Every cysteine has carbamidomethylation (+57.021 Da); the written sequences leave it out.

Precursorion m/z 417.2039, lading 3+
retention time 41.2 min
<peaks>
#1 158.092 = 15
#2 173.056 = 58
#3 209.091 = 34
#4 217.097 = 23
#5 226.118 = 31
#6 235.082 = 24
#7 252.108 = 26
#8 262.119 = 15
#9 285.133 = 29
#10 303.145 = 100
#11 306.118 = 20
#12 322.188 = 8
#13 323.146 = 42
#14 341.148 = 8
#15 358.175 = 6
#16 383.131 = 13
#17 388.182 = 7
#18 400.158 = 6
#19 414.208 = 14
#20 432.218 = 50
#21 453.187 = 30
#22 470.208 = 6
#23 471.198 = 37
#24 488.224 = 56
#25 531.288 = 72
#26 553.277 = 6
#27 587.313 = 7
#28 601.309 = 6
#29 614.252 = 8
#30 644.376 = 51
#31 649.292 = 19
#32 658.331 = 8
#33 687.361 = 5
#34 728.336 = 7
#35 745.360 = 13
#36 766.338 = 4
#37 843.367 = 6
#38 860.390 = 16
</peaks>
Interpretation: FNKDSGLANHF
Probability: 99%
Elemental formula: C56H80N16O17; Calculated monoisotopic mass: 1248.5887 Da; Bond coverage: 7 of 10; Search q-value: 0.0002; Protein's organism: Salmo salar
Peak identities: 262.119 (b2) | 285.133 (y2-H2O) | 303.145 (y2) | 323.146 (ANH internal) | 388.182 (KDSG internal) | 400.158 (y3-NH3) | 471.198 (y4-NH3) | 488.224 (y4) | 601.309 (y5) | 649.292 (b6) | 658.331 (y6) | 728.336 (y7-NH3) | 745.360 (y7) | 843.367 (y8-NH3) | 860.390 (y8)

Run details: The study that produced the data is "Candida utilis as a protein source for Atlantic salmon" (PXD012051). Source species: Salmo salar. Conditions of this sample: material: blood plasma. The sample was digested using trypsin. MS instrument: Q Exactive.